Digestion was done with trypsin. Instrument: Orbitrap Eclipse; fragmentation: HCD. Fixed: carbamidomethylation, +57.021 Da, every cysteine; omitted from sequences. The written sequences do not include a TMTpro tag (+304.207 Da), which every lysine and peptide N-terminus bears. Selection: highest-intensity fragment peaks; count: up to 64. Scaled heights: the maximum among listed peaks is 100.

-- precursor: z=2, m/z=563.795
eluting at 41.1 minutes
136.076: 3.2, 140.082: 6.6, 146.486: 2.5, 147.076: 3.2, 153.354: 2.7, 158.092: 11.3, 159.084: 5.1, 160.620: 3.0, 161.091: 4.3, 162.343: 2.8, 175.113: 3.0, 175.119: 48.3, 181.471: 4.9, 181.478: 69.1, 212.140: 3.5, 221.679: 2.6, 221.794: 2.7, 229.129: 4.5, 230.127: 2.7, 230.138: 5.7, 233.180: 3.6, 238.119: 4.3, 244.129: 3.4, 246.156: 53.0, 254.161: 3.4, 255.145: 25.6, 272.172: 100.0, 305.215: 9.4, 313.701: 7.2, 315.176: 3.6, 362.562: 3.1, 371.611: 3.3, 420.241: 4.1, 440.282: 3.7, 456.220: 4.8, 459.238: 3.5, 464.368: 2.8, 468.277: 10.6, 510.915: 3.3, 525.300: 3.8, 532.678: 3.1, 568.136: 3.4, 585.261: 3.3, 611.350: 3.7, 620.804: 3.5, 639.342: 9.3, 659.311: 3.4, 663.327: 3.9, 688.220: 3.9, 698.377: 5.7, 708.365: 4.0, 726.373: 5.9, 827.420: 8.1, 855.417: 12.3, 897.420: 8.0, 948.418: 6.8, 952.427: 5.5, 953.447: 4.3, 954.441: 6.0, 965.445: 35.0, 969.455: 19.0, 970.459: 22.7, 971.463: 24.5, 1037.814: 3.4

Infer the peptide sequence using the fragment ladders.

Taking the precursor at m/z 563.795 with its charge of 2+, we get a neutral mass of 1125.575 Da.

y-ion series, C-terminus onward, starting at 19.018 (water plus a proton):
y1 175.119: +156.101 = R
y2 272.172: +97.053 = P
y 659.311: +387.139 = residues left unassigned
From the last y ion up to MH+: 467.27 = Y with the terminal +304.21

b series (read from the N-terminus; start 1.007, a proton):
b1 468.277: +467.270 = Y with the terminal +304.21
b2 525.300: +57.023 = G
b3 639.342: +114.042 = N
b4 726.373: +87.031 = S
b5 855.417: +129.044 = E
Delta (MH+ - H2O - last b): 253.16 = a gap that could be P + R

Spectrum assigned to YGNSEPR (calc. 1125.574 Da).

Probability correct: 99%
Peak assignments:
272.172: y2
175.119: y1
255.145: y2-NH3
855.417: b5
158.092: y1-NH3
468.277: b1
305.215: tag ion
639.342: b3
827.420: a5
726.373: b4
698.377: a4
708.365: b4-H2O
525.300: b2
611.350: a3
440.282: a1
659.311: y6
254.161: y2-H2O
585.261: y5-NH3
136.076: imm(Y)